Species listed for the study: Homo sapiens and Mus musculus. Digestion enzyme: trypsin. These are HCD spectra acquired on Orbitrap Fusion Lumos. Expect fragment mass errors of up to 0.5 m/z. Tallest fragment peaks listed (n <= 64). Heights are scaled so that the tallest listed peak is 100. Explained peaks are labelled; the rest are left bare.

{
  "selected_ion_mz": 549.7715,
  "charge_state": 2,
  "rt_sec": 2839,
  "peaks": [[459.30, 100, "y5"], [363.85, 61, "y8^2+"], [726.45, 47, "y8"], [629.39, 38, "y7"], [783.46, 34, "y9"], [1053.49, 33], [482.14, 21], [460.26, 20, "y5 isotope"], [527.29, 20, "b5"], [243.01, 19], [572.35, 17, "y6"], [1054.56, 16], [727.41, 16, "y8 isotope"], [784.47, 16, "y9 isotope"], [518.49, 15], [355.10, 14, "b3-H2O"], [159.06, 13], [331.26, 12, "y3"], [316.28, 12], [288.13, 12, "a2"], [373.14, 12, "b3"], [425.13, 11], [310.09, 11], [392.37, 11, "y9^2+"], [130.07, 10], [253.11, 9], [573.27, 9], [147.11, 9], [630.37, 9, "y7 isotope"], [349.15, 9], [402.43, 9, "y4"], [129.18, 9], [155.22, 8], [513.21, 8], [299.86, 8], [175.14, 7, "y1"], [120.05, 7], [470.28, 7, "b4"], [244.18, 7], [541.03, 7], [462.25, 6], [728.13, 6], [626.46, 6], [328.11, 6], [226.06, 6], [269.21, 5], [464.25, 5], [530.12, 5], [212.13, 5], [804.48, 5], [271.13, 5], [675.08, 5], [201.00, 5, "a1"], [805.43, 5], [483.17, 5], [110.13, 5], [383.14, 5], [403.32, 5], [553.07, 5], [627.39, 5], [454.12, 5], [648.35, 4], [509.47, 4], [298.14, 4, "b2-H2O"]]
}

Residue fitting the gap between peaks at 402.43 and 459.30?
A residue mass of 57.02, that of glycine (G), matches the observed gap of 56.87.

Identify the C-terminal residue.
The residue is arginine (R).

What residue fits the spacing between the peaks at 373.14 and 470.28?
Gap: 97.14 | Match: proline (P) | Residue mass: 97.05

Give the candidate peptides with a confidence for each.
C(nem)SGPGLGAGVR, firm